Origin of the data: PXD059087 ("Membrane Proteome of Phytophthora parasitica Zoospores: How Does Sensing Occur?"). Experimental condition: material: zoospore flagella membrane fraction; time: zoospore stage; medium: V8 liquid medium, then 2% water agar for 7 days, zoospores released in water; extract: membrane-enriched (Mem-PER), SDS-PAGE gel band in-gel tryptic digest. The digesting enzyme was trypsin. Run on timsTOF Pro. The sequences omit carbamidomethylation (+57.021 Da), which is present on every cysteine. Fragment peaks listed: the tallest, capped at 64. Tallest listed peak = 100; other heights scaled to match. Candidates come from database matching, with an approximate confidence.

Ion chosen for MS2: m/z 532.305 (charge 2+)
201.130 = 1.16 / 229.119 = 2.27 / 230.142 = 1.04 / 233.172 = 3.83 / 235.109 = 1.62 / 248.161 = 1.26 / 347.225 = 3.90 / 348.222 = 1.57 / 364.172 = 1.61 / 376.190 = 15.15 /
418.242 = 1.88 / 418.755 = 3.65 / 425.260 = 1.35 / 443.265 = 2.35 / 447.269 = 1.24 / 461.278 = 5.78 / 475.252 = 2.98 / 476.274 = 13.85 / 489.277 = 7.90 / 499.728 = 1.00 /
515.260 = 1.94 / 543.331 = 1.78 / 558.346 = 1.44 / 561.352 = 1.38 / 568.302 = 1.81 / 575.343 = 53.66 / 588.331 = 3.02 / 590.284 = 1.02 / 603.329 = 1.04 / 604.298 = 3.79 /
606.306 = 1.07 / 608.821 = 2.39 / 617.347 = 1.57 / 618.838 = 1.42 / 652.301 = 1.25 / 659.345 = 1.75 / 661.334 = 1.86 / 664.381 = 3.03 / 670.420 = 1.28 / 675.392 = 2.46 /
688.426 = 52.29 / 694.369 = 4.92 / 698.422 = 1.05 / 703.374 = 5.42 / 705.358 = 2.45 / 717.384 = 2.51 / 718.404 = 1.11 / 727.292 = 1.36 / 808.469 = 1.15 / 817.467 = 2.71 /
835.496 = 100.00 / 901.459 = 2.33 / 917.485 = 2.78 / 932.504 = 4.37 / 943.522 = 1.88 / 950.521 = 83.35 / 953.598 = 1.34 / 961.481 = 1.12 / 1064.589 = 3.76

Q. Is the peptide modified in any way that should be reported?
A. No, nothing to report.

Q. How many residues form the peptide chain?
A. It has 9 residues.

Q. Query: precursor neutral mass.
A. The m/z less the proton mass (1.00728), all multiplied by 2, is 1062.595 Da.

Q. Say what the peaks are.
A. 229.119: b2, 248.161: y2, 347.225: y3, 376.190: b3, 461.278: a4, 476.274: y4, 489.277: b4, 575.343: y5, 670.420: y6-18, 688.426: y6, 717.384: b6, 835.496: y7, 932.504: y8-18, 950.521: y8

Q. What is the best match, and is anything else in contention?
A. LDFLVEVTK, secure

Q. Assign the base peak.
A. The m/z 835.496 peak is y7, meaning the last 7 residues (FLVEVTK), charge 1+.

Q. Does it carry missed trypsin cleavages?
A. There are none.

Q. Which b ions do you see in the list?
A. b2, b3, b4 and b6.